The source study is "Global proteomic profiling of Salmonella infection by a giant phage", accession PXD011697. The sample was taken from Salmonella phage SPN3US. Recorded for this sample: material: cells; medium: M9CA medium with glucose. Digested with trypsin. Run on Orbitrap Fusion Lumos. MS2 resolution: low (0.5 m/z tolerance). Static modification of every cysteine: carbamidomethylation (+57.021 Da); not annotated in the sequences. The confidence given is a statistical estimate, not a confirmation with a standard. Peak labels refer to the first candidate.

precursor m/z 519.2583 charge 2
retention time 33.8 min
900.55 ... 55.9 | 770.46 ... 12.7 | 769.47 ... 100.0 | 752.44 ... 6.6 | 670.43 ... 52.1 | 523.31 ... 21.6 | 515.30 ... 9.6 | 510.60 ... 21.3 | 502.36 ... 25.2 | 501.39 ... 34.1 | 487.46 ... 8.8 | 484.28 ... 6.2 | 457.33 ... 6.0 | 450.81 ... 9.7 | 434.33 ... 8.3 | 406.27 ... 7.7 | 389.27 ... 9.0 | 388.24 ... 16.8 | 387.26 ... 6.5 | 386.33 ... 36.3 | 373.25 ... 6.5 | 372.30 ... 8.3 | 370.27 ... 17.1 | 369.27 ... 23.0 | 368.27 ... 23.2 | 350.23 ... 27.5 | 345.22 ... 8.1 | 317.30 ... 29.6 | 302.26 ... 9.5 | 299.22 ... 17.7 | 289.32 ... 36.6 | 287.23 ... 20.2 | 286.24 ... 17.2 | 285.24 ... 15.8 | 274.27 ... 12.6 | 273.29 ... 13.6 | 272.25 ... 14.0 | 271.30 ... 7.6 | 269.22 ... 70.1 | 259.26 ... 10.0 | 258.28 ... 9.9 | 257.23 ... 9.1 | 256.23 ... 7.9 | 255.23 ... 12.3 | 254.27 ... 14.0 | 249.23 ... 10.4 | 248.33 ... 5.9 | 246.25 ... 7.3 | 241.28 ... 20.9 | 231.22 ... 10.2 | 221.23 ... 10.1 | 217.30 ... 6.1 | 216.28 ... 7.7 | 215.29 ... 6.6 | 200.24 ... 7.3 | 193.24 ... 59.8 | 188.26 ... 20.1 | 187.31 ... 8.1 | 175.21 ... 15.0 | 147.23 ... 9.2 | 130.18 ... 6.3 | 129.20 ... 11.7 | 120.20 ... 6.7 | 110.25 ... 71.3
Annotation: 175.21 is y1; 289.32 is y2; 386.33 is y3; 523.31 is y4; 670.43 is y5; 769.47 is y6; 900.55 is y7; 450.81 is y7^2+; 269.22 is b2; 368.27 is b3; 515.30 is b4; 271.30 is y2-H2O; 272.25 is y2-NH3; 752.44 is y6-NH3; 350.23 is b3-H2O; 241.28 is a2; 510.60 is precursor-H2O^2+; 120.20 is immonium F; 387.26 is y3 iso1; 770.46 is y6 iso1
Potential peptides:
1. HMVFHPNR, near certain, 99%
Formula: C46H68N16O10S; Theoretical neutral mass: 1036.5025 Da; Error: -0.4 ppm; Backbone bonds with an ion: 7 of 7